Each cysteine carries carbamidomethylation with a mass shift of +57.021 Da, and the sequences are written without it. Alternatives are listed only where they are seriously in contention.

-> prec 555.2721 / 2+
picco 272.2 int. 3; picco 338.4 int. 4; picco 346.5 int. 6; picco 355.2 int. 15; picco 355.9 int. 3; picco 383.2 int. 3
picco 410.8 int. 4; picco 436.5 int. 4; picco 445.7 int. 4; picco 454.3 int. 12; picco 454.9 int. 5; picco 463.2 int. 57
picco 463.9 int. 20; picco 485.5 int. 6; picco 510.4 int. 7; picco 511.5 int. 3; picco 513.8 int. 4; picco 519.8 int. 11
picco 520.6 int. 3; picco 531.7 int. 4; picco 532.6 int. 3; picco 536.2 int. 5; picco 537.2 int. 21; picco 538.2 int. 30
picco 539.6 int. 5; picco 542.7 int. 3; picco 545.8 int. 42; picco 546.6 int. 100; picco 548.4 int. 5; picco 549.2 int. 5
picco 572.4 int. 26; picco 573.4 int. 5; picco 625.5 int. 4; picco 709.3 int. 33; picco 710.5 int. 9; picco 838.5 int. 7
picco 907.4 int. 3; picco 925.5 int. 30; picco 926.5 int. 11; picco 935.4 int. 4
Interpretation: ALSEHSFYR (0.99)
Modified residues: none
Elemental formula: C50H72N14O15
Calculated mass: 1108.5302 Da
Mass error: -0.5 ppm
Matched intensity: 71%
Residues whose order the peaks leave open: none
Peak assignments:
  338.4 y2
  485.5 y3
  572.4 y4
  709.3 y5
  355.2 y5^2
  838.5 y6
  925.5 y7
  463.2 y7^2
  519.8 y8^2
  272.2 b3
  538.2 b5
  625.5 b6
  935.4 b8
  454.3 y7-H2O^2
  383.2 b4-H2O
  510.4 a5
  546.6 precursor-H2O^2
  573.4 y4 13C
  710.5 y5 13C
  926.5 y7 13C

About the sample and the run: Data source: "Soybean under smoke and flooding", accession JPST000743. Conditions of this sample: organism: Glycine max. Proteins were digested with trypsin. The spectra were recorded on LTQ Orbitrap. Fragment tolerance: 0.5 m/z.